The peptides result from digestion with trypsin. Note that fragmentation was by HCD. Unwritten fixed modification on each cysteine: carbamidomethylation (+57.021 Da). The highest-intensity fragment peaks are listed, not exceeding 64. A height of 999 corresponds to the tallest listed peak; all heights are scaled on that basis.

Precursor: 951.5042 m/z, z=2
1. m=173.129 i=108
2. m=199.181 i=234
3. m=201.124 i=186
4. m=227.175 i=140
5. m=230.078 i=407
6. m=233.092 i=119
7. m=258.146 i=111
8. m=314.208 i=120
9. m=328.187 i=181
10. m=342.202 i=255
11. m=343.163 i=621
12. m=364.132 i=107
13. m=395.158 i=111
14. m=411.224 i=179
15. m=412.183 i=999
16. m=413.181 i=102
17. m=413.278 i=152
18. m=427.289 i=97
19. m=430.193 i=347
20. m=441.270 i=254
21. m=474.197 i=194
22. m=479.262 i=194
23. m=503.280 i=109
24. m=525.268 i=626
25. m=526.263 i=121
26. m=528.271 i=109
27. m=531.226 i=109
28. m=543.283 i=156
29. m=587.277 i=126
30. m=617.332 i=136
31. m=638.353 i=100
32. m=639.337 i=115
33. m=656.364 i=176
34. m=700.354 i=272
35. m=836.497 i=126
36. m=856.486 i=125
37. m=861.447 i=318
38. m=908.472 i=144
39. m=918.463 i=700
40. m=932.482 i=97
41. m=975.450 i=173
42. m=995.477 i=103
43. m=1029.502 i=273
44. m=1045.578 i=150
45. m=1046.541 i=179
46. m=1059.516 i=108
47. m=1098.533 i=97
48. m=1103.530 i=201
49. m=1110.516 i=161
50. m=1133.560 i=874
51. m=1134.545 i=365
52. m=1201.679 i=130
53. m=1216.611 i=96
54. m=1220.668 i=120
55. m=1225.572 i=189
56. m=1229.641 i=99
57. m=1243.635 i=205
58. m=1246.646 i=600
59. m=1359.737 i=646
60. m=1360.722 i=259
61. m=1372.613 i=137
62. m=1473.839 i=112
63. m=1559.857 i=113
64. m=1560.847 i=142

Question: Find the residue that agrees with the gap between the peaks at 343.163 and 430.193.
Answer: Observed 87.030, residue mass 87.032, matched to serine (S).

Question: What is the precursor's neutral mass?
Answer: The m/z less the proton mass (1.00728), all multiplied by 2, is 1900.994 Da.

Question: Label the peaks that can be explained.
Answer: y4 = 503.280, y5 = 617.332, y7 = 861.447, y8 = 918.463, y9 = 1046.541, y10 = 1133.560, y11 = 1246.646, y12 = 1359.737, y14 = 1559.857, b2 = 230.078, b3 = 343.163, b4 = 430.193, b5 = 543.283, b6 = 656.364, b8 = 856.486, y2-NH3 = 258.146, y9-NH3 = 1029.502, b4-H2O = 412.183, b5-H2O = 525.268, b6-H2O = 638.353, b6-NH3 = 639.337, int LS-CO = 173.129, int II-CO = 199.181, int LS = 201.124, int II = 227.175, int LSI = 314.208, int PFND = 474.197, y14 13C = 1560.847

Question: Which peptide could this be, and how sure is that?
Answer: NDLSIIISQGPFNDIQK
ID confidence: 99%

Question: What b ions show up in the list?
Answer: b2, b3, b4, b5, b6 and b8.

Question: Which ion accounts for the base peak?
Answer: That peak, m/z 412.183, is b4-H2O: the first 4 residues (NDLS), charge 1+ after loss of water.